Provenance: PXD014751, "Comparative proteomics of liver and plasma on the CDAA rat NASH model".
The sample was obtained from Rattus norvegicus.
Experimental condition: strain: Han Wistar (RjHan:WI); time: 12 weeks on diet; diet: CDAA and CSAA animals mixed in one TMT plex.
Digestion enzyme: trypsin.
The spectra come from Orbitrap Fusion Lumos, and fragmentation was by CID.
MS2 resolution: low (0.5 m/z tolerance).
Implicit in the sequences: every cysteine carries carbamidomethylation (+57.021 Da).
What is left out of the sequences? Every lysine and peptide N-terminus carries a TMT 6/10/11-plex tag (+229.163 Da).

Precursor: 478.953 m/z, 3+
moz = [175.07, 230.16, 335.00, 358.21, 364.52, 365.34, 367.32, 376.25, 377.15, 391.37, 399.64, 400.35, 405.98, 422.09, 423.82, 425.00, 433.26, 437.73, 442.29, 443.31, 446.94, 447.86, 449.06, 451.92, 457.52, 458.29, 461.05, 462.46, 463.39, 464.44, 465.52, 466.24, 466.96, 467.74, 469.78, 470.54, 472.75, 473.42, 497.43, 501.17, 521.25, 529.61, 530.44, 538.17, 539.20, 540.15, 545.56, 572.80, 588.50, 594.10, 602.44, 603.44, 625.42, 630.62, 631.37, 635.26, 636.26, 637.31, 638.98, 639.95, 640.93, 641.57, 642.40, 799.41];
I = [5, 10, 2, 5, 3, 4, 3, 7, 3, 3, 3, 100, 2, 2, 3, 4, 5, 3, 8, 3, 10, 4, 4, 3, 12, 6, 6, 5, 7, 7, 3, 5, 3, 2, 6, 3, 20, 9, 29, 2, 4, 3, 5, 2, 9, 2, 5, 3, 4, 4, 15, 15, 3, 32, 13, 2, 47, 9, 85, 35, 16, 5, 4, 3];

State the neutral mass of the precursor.
1433.837 Da, the result of (m/z minus 1.00728) times 3.

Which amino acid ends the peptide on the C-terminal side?
That is arginine (R).

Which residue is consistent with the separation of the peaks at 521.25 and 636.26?
The gap is 115.01, which matches aspartate (D), residue mass 115.03.

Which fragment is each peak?
y1+ 175.07 | y4+ 442.29 | y5+ 799.41 | y5++ 400.35 | y6++ 457.52 | y7++ 539.20 | b1+ 358.21 | b2+ 521.25 | b3+ 636.26 | b4++ 497.43 | b6++ 602.44 | b7++ 630.62 | b3+ M+1 637.31

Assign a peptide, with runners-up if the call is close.
QYDKPLGR (99%)

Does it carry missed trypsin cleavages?
The peptide contains none.